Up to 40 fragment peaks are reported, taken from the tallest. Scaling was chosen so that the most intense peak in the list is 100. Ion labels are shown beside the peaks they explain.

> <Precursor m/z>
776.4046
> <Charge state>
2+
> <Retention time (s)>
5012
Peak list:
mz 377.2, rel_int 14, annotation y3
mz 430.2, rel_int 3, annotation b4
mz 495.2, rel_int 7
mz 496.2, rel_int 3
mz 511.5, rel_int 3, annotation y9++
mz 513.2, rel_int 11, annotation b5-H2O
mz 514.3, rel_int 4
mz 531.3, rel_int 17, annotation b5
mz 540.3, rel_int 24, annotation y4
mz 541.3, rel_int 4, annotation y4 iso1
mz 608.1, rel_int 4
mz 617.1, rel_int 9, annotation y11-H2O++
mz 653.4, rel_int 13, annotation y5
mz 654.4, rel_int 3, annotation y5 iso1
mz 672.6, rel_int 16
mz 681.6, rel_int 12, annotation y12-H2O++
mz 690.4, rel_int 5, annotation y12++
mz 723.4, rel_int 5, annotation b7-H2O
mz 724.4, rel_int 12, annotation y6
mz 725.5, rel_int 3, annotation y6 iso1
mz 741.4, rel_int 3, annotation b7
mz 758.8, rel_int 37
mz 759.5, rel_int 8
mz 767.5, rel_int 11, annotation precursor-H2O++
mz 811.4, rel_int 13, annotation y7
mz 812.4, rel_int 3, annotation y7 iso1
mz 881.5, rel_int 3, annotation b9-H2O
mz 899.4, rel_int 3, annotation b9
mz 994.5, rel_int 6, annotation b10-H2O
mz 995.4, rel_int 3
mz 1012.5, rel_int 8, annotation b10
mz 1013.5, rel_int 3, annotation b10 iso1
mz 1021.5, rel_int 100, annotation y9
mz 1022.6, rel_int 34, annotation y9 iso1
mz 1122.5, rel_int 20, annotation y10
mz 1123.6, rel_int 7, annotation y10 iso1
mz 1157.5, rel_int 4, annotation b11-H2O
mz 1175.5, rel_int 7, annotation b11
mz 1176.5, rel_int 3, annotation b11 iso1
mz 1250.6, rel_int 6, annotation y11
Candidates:
1) TAEQTPLSALYTTR (99%)
Modified residues: none
Chemical formula: C67H110N18O24
Monoisotopic mass: 1550.7940 Da
Mass error: +0.4 ppm
Matched intensity: 82%
Bond coverage: 9 of 13
From protein: aldehyde dehydrogenase (NAD(+)) (KIW84_043710, A0A9D5APG0)
Protein positions: 233-246
Observed mass: 1550.795 Da
Stretches of unproven order: T1-A2, P6-L7, T12-R14

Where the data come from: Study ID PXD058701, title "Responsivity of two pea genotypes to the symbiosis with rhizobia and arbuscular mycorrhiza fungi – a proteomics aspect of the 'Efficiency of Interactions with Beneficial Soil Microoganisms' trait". The sample under study is from Lathyrus oleraceus. Conditions of this sample: strain: k-3358 (low responsive); material: root; treatment: non-inoculated control; time: 4 weeks growth; medium: non-sterile soil. Protease for the digest: trypsin. Fragment spectra were generated by CID and measured on LTQ Orbitrap. Expect fragment mass errors of up to 0.5 m/z.